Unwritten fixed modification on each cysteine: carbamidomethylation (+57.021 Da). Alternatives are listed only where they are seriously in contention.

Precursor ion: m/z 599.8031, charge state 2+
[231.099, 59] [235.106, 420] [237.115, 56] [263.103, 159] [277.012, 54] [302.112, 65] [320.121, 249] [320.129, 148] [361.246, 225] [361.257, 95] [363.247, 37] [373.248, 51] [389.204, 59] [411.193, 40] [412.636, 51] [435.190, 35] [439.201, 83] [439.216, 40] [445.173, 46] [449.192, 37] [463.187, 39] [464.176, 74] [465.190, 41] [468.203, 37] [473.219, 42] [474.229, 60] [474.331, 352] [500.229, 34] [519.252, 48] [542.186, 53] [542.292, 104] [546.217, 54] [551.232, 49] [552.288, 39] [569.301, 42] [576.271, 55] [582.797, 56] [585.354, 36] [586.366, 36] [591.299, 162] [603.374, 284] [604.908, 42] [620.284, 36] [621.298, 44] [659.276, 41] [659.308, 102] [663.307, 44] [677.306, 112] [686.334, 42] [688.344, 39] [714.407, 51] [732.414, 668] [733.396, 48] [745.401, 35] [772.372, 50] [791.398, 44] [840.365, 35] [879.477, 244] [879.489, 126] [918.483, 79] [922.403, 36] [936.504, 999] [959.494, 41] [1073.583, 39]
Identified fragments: 361.246 -> y3 +TIK, 474.331 -> y4 +I, 603.374 -> y5 +E, 732.414 -> y6 +E, 879.477 -> y7 +F, 936.504 -> y8 +G, 542.292 -> y9^2 +F, 263.103 -> b2 +DF, 320.121 -> b3 +G, 585.354 -> y5-18, 714.407 -> y6-18, 918.483 -> y8-18, 302.112 -> b3-18, 235.106 -> a2, 591.299 -> precursor-17^2
Best candidate: DFGFEEITIK, near certain
Modifications: none
Calculated mass: 1197.5918 Da
Error: -0.1 ppm
Backbone bonds with an ion: 7 of 9
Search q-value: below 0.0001
Protein match: Threonine--tRNA ligase (thrS, Q57D65)
Position in protein: 419-428
Organism: Brucella abortus
Measured neutral mass: 1197.592 Da
Order taken from the database: T8-K10

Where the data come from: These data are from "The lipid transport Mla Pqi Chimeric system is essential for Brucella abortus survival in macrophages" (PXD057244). Sample origin: Brucella abortus. Recorded for this sample: material: cell lysate; extract: Strep-tag affinity pull-down of MpcA (MagStrep XT beads). Digestion of the proteins employed trypsin. These spectra were measured on timsTOF Pro.